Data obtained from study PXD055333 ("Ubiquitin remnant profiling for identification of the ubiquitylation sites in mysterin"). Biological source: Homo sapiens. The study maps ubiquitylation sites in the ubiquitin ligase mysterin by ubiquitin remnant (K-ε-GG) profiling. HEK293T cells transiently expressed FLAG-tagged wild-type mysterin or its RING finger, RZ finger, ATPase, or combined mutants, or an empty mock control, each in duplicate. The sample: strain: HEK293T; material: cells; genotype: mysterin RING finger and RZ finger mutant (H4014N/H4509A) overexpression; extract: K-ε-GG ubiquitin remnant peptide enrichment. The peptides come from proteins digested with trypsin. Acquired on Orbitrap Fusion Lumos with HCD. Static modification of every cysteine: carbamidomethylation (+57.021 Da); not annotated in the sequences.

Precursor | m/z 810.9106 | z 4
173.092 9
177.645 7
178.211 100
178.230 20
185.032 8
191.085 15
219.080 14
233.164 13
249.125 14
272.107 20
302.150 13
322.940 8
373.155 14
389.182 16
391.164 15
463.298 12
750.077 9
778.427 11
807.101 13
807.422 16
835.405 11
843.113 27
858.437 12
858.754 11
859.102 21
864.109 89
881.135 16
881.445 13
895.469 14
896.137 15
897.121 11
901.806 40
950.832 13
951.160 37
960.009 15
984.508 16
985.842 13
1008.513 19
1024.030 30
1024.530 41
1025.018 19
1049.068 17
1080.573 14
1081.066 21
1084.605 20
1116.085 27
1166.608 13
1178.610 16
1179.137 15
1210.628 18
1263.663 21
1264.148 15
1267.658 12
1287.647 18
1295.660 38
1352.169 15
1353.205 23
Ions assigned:
* 191.085 = a2
* 219.080 = b2
* 272.107 = b3-H2O
* 373.155 = b4-H2O
* 391.164 = b4
* 807.101 = y20+++
* 864.109 = y22+++
* 895.469 = y14++
* 901.806 = y23+++
* 950.832 = y24+++
* 951.160 = y24+++ isotope
* 960.009 = y15++
* 984.508 = y25+++
* 1024.030 = y16++
* 1024.530 = y16++ isotope
* 1080.573 = y17++
* 1081.066 = y17++ isotope
* 1116.085 = y18++
* 1166.608 = y19++
* 1263.663 = y22-CH4SO++
* 1295.660 = y22++
Proposed sequence: MSATFIGNSTAIQELFKRISEQFTAM[Oxidation]FR
Confidence in the match: 0.90
Calculated mass: 3239.6107 Da; Precursor error: +0.8 ppm; Cleavages seen: 12 of 27; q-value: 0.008; Precursor neutral mass: 3239.613 Da